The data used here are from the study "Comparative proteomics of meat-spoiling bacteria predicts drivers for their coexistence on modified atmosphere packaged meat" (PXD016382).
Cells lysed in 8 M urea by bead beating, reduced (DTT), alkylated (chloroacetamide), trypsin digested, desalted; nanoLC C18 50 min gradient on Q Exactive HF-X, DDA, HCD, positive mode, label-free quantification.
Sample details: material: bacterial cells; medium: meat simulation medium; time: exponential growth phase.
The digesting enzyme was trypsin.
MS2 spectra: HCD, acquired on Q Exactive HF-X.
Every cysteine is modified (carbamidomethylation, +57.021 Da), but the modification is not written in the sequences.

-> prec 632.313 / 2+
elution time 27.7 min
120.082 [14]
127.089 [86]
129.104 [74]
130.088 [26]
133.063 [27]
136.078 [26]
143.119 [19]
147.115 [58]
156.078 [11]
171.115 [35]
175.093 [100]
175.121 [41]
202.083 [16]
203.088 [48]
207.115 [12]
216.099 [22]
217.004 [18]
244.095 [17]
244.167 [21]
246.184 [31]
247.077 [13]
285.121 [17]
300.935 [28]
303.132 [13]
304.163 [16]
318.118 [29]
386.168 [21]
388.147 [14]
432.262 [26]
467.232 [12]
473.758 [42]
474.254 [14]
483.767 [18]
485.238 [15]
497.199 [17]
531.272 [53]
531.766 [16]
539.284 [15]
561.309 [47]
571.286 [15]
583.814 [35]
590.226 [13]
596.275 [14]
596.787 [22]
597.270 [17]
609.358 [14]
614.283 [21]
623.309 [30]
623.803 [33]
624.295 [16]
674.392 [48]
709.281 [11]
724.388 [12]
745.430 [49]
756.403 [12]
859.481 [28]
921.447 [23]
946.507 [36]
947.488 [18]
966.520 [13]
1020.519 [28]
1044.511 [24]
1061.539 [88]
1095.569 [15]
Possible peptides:
  AMDSNAIEKER - confident, 99%
PTMs: none | Formula: C50H86N16O20S | Theoretical neutral mass: 1262.5925 Da | Cleavages seen: 10 of 10 | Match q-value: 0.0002 | Protein match: Large ribosomal subunit assembly factor BipA (typA, A0A1D2L7H3) | Position in protein: 44-54 | Neutral mass: 1262.611 Da
Fragment matches:
120.082 [14] = unknown
127.089 [86] = unknown
129.104 [74] = unknown
130.088 [26] = unknown
133.063 [27] = unknown
136.078 [26] = unknown
143.119 [19] = unknown
147.115 [58] = unknown
156.078 [11] = unknown
171.115 [35] = unknown
175.093 [100] = a2
175.121 [41] = y1
202.083 [16] = internal-SN
203.088 [48] = b2
207.115 [12] = unknown
216.099 [22] = unknown
217.004 [18] = unknown
244.095 [17] = unknown
244.167 [21] = unknown
246.184 [31] = unknown
247.077 [13] = internal-MD
285.121 [17] = unknown
300.935 [28] = unknown
303.132 [13] = unknown
304.163 [16] = y2
318.118 [29] = b3
386.168 [21] = unknown
388.147 [14] = unknown
432.262 [26] = y3
467.232 [12] = unknown
473.758 [42] = y8^2
474.254 [14] = unknown
483.767 [18] = unknown
485.238 [15] = unknown
497.199 [17] = unknown
531.272 [53] = y9^2
531.766 [16] = unknown
539.284 [15] = unknown
561.309 [47] = y4
571.286 [15] = unknown
583.814 [35] = unknown
590.226 [13] = b6
596.275 [14] = unknown
596.787 [22] = y10^2
597.270 [17] = unknown
609.358 [14] = unknown
614.283 [21] = unknown
623.309 [30] = precursor-H2O^2
623.803 [33] = precursor-NH3^2
624.295 [16] = unknown
674.392 [48] = y5
709.281 [11] = unknown
724.388 [12] = unknown
745.430 [49] = y6
756.403 [12] = unknown
859.481 [28] = y7
921.447 [23] = unknown
946.507 [36] = y8
947.488 [18] = unknown
966.520 [13] = unknown
1020.519 [28] = unknown
1044.511 [24] = y9-NH3
1061.539 [88] = y9
1095.569 [15] = unknown